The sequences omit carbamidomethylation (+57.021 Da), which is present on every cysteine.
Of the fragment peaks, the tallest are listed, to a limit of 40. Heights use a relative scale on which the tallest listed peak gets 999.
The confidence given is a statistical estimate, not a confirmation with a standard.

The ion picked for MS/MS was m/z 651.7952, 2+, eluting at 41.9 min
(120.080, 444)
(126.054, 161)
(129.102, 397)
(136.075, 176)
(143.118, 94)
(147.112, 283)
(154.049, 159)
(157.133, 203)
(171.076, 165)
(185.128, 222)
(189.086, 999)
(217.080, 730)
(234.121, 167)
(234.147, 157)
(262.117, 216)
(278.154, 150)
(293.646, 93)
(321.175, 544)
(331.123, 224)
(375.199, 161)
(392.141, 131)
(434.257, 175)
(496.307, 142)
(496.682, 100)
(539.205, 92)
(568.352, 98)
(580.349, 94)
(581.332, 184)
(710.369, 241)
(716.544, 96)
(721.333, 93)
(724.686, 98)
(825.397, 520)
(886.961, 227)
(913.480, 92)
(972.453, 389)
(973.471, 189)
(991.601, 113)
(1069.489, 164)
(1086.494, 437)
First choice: SENFDEFLSSK (firm)
Modifications: none | Elemental formula: C57H83N13O22 | Theoretical neutral mass: 1301.5776 Da | Error: -1.3 ppm | Matched intensity: 68% | Cleavages seen: 9 of 10 | Protein match: Fatty acid-binding protein homolog 4 (lbp-4, Q23092) | Position in protein: 16-26 | Organism: Caenorhabditis elegans | Observed mass: 1301.576 Da | Order not shown by the fragments: S1-E2
Matched peaks:
m/z 120.080: F immonium
m/z 129.102: y1-H2O
m/z 147.112: y1
m/z 189.086: a2
m/z 217.080: b2
m/z 234.121: internal NF-CO
m/z 234.147: y2
m/z 262.117: internal NF
m/z 321.175: y3
m/z 331.123: b3
m/z 392.141: internal FDE
m/z 434.257: y4
m/z 581.332: y5
m/z 710.369: y6
m/z 825.397: y7
m/z 972.453: y8
m/z 1069.489: y9-NH3
m/z 1086.494: y9

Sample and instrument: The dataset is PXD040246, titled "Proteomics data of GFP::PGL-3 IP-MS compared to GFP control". The sample was prepared from Caenorhabditis elegans. The sample: material: embryos; treatment: heat stress (26 °C); extract: GFP-Trap immunoprecipitation. The digestion used trypsin. The instrument was Orbitrap Exploris 480, and the fragmentation method was HCD.